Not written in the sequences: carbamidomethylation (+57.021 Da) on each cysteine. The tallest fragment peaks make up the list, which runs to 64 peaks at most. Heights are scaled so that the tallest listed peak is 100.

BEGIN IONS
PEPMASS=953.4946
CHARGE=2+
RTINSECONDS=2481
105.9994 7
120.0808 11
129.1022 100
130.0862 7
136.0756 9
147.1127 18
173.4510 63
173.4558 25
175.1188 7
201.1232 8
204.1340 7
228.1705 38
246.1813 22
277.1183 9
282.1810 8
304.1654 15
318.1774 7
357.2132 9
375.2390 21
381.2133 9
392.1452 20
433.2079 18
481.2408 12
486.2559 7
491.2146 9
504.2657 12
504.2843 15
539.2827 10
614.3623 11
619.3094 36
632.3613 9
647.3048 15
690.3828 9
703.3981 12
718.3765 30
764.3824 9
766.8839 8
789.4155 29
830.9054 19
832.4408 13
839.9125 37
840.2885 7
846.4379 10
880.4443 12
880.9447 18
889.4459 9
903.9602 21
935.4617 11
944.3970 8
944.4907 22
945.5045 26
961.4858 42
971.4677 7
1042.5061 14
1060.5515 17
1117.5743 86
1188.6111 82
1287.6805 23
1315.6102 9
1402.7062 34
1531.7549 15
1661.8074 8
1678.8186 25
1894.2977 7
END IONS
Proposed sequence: VKFEDVAGVEEAKEEVK
Reliability: 0.99
Molecular formula: C84H136N20O30; Calculated mass: 1904.9731 Da; Precursor mass error: +0.8 ppm; Intensity explained: 72%; Bond coverage: 16 of 16; Protein: ATP-dependent zinc metalloprotease FtsH (ftsH, A0AA86DYV8); Protein positions: 180-196; Precursor neutral mass: 1904.975 Da; Order not shown by the fragments: none
Matched peaks: {"120.0808": "imm F", "129.1022": "y1-18", "130.0862": "y1-17", "147.1127": "y1", "228.1705": "b2", "246.1813": "y2", "277.1183": "internal-FE", "357.2132": "y3-18", "375.2390": "b3", "392.1452": "internal-FED", "481.2408": "y8(2+)", "486.2559": "y4-18", "491.2146": "internal-FEDV", "504.2657": "y4", "504.2843": "b4", "619.3094": "b5", "632.3613": "y5", "690.3828": "a6", "703.3981": "y6", "718.3765": "b6", "789.4155": "b7", "830.9054": "b15(2+)", "832.4408": "y7", "839.9125": "y15(2+)", "846.4379": "b8", "880.4443": "b16(2+)", "880.9447": "b16(2+) 13C", "903.9602": "y16(2+)", "944.4907": "parent-18(2+)", "945.5045": "b9", "961.4858": "y8", "1060.5515": "y9", "1117.5743": "y10", "1188.6111": "y11", "1287.6805": "y12", "1531.7549": "b14", "1678.8186": "y15"}

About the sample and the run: The study's record names Sulfurospirillum multivorans and Sulfurospirillum cavolei NBRC 109482. The sample: material: cells; extract: crude extract, short SDS gel cleanup. Proteolysis was carried out with trypsin. Instrument = Orbitrap Fusion; fragmentation = HCD.